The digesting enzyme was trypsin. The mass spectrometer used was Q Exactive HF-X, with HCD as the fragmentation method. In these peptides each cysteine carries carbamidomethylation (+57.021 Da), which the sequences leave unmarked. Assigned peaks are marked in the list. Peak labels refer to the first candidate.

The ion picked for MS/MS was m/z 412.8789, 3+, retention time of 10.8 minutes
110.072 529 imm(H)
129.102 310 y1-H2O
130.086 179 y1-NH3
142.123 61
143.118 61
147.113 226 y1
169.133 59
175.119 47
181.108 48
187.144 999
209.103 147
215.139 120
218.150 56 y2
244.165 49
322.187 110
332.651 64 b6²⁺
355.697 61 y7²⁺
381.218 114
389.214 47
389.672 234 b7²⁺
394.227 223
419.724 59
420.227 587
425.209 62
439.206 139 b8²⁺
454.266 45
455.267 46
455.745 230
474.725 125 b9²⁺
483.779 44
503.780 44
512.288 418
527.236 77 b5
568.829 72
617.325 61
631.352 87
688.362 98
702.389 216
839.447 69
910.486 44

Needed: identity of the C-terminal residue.
Lysine (K)

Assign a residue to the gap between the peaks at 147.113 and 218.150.
A gap of 71.037 fits alanine (A), residue mass 71.037.

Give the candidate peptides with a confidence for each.
HGQGFHNVAAAK 0.99